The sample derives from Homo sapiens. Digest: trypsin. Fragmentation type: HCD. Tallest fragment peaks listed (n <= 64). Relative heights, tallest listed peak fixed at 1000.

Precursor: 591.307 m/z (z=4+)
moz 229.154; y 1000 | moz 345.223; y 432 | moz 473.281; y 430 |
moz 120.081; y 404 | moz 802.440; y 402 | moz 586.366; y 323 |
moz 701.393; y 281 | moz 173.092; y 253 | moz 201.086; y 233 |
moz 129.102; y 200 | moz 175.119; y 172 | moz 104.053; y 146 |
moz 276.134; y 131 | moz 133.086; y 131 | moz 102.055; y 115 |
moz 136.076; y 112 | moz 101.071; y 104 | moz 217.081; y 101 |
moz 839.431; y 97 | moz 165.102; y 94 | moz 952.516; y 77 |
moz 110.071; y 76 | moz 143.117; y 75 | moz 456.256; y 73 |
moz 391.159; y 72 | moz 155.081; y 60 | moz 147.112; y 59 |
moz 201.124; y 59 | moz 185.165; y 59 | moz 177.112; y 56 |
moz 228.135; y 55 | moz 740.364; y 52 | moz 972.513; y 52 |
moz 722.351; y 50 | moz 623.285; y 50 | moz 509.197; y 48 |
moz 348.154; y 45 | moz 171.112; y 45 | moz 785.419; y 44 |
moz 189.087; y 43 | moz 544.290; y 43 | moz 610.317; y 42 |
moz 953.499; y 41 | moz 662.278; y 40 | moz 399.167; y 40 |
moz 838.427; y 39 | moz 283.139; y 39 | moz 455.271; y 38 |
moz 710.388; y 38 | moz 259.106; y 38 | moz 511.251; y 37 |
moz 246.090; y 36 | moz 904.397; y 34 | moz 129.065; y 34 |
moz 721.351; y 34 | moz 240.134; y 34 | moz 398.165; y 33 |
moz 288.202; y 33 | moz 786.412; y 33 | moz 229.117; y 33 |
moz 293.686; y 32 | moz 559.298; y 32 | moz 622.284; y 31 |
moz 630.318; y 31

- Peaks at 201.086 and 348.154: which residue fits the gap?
  Difference 147.068, in line with phenylalanine (F) (residue mass 147.068).

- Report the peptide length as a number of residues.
  The peptide is 21 residues long.

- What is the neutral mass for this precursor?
  2361.199 Da, the result of (m/z minus 1.00728) times 4.

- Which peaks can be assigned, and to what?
  175.119 (y1 +R) | 288.202 (y2 +L) | 345.223 (y3 +G) | 473.281 (y4 +Q) | 586.366 (y5 +L) | 293.686 (y5²⁺) | 701.393 (y6 +D) | 802.440 (y7 +T) | 201.086 (b2 +AE) | 348.154 (b3 +F) | 662.278 (b6 +QDA) | 904.397 (b8 +LE) | 630.318 (b11²⁺ +KLN) | 455.271 (y4-H2O) | 456.256 (y4-NH3) | 785.419 (y7-NH3) | 173.092 (a2) | 143.117 (int(GI-CO)) | 171.112 (int(GI)) | 189.087 (int(TD-CO)) | 201.124 (int(DL-CO)) | 217.081 (int(TD)) | 228.135 (int(LN)) | 229.117 (int(DL)) | 246.090 (int(NM)) | 276.134 (int(FQ)) | 391.159 (int(FQD)) | 101.071 (imm(Q)) | 102.055 (imm(E)) | 104.053 (imm(M)) | 120.081 (imm(F))

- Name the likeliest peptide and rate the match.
  AEFQDALEKLNMGITDLQGLR
Certainty: almost certain

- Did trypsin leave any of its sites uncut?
  1; cleavage was missed after K9.

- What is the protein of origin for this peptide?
  Complement C4-A (C4A, P0C0L4), residues 317 to 337; it is shared, with other genes numbering 1.